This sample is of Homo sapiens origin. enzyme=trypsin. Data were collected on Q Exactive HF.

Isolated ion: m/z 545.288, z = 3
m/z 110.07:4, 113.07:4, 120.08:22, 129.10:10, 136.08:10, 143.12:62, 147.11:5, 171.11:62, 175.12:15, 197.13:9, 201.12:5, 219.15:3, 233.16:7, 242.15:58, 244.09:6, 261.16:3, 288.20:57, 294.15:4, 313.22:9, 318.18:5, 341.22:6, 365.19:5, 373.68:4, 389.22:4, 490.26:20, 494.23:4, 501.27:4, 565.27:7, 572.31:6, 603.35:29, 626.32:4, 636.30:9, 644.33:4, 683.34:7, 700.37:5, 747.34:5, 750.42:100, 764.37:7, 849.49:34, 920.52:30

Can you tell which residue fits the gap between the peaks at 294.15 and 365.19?
The spacing of 71.04 matches alanine (A), whose residue mass is 71.04.

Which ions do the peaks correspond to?
y1 at 147.11, y2 at 294.15, y3 at 365.19, y4 at 494.23, y5 at 565.27, y6 at 636.30, y7 at 764.37, b2 at 171.11, b7 at 644.33, y1-H2O at 129.10, y5-CH4SO at 501.27, y6-CH4SO at 572.31, y7-CH4SO at 700.37, y7-NH3 at 747.34, y7-H2O²⁺ at 373.68, b7-H2O at 626.32, a2 at 143.12

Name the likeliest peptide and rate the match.
VAGSVTELIQAAEAM(+15.99)K
Confidence: very high

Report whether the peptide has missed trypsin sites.
Missed sites: 0.

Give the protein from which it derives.
Talin-1 (TLN1, Q9Y490), residues 2276 to 2291.

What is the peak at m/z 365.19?
m/z 365.19 is identified as y3, representing the last 3 residues (AMK), charge 1+.